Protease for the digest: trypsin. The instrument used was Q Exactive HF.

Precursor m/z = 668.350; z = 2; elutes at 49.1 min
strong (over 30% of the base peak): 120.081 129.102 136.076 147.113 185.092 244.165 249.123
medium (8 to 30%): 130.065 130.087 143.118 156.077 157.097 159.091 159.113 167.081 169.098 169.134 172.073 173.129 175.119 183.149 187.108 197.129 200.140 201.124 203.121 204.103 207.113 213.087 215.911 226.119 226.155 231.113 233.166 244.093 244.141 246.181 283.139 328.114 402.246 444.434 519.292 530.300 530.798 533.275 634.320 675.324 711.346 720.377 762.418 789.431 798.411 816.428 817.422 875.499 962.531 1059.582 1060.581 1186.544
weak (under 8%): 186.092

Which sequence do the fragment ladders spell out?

From precursor m/z 668.350 and charge 2+, the neutral mass comes to 1334.685 Da.

y series, C-terminal residue first, counted from water plus a proton (19.018):
y1 147.113: +128.095 = K
y2 244.165: +97.052 = P
y4 519.292: +275.127 = perhaps F + Q, or K + M(+15.99) (order unknown)
y5 634.320: +115.028 = D
y6 762.418: +128.098 = K
y7 875.499: +113.081 = L/I
y8 962.531: +87.032 = S
y9 1059.582: +97.051 = P
Whole peptide (MH+) minus the last y ion: 276.11 = perhaps E + F (order unknown)

Result: (276.11 Da)PSLKD(275.127 Da)PK, incomplete where a mass is shown. Any L could be I.

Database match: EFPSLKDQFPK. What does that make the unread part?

EF accounts for the 276.11 gap (calc. 276.111).
QF accounts for the 275.127 gap (calc. 275.127).
Calculated mass 1334.687 Da; observed 1334.685 Da.

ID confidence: high, 99%
Fragment matches: {"immonium F": 120.081, "y1-H2O": 129.102, "a2": 249.123, "y2": 244.165, "y1": 147.113, "y1-NH3": 130.087, "y2-H2O": 226.155, "y9 13C": 1060.581, "y8": 962.531, "y5": 634.320, "y9": 1059.582, "y4": 519.292, "y7": 875.499, "y9++ 13C": 530.798, "y6": 762.418, "y9++": 530.300}